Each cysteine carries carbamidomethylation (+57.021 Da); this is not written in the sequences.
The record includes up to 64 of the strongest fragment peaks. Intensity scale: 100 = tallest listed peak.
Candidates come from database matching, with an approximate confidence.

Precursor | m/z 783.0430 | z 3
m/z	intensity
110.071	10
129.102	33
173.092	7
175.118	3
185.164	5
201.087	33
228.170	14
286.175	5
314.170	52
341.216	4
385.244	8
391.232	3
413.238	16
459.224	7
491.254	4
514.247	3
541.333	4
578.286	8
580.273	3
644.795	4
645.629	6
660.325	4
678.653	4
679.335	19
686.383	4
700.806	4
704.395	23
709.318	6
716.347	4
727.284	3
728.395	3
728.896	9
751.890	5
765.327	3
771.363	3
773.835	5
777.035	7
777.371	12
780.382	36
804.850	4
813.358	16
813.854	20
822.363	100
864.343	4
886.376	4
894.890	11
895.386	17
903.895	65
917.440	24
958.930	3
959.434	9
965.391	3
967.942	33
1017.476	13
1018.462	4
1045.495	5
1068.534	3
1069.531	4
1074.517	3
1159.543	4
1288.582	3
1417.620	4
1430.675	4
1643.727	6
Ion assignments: 110.07 = H immonium | 173.09 = a2+ | 175.12 = y1+ | 201.09 = b2+ | 228.17 = internal-VK | 286.18 = a3+ | 314.17 = b3+ | 385.24 = a4+ | 391.23 = internal-VKY | 413.24 = b4+ | 459.22 = y8++ | 491.25 = y4+ | 514.25 = y9-H2O++ | 541.33 = b5+ | 578.29 = y5+ | 580.27 = y10++ | 644.80 = y11++ | 678.65 = y17+++ | 679.34 = y6+ | 686.38 = b6-H2O+ | 700.81 = y12-NH3++ | 704.40 = b6+ | 709.32 = y12++ | 716.35 = y18+++ | 727.28 = internal-PEEENQ | 765.33 = y13-NH3++ | 773.84 = y13++ | 777.04 = p-H2O+++ | 777.37 = p-NH3+++ | 780.38 = y7+ | 813.36 = y14-H2O++ | 813.85 = y14-NH3++ | 822.36 = y14++ | 894.89 = y15-H2O++ | 895.39 = y15-NH3++ | 903.90 = y15++ | 917.44 = y8+ | 958.93 = y16-H2O++ | 959.43 = y16-NH3++ | 967.94 = y16++ | 1017.48 = y17++ | 1045.50 = y9+ | 1159.54 = y10+ | 1288.58 = y11+ | 1417.62 = y12+ | 1430.68 = b12+ | 1643.73 = y14+
Suggested sequence: AEIVKYPEEENQHTTSTQSR
Reliability: 99%
Calculated mass: 2346.1088 Da | Order not shown by the fragments: A1-E2, T17-S19

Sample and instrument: The origin of the sample is Homo sapiens. Experimental condition: material: right atrium biopsy; clinical group: mitral valve regurgitation; fraction: 2. The proteins were cleaved with trypsin. The instrument was Q Exactive, and the fragmentation method was HCD.